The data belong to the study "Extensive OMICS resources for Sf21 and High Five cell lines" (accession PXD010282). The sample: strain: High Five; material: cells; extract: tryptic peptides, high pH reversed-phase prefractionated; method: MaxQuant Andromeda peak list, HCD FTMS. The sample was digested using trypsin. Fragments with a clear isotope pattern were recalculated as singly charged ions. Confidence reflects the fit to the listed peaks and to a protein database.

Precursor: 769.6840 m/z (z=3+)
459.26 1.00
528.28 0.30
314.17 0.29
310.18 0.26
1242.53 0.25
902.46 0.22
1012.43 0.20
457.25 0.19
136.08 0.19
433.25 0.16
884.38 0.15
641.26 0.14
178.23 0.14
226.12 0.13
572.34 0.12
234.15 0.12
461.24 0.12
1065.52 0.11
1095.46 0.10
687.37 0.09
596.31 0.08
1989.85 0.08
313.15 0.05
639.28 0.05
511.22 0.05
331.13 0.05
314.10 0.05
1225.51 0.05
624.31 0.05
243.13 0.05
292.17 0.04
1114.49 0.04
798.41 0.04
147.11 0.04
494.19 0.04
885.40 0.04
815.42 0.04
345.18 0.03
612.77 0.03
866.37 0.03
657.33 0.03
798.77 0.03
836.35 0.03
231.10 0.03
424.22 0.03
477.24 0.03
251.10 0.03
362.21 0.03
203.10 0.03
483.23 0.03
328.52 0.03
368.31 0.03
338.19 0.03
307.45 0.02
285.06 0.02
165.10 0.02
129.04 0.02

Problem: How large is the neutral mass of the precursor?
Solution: Computed: 2306.030 Da. Method: (m/z − 1.00728) × 3.

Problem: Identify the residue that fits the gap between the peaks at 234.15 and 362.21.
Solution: That is a gap of 128.06, so it matches glutamine (Q) (residue mass 128.06).

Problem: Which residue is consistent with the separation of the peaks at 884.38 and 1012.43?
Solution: Gap of 128.05 observed, consistent with residue mass 128.06 for glutamine (Q).

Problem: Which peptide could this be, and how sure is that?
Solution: DSEGIHSSAQTEYSQDIPQSK (99%)

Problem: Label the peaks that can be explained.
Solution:
* 136.08 = immonium Y
* 147.11 = y1+
* 203.10 = internal TE-CO
* 226.12 = internal PQ
* 231.10 = internal TE
* 234.15 = y2+
* 251.10 = internal YS
* 313.15 = internal PQS
* 314.10 = b3-H2O+
* 331.13 = internal SQD
* 345.18 = y3-NH3+
* 362.21 = y3+
* 459.26 = y4+
* 494.19 = internal YSQD
* 572.34 = y5+
* 612.77 = b12-H2O++
* 639.28 = b6+
* 687.37 = y6+
* 798.41 = y7-NH3+
* 815.42 = y7+
* 866.37 = b9-H2O+
* 884.38 = b9+
* 902.46 = y8+
* 1012.43 = b10+
* 1065.52 = y9+
* 1095.46 = b11-H2O+
* 1225.51 = b12-NH3+
* 1242.53 = b12+

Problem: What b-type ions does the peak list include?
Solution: b6, b9, b10 and b12.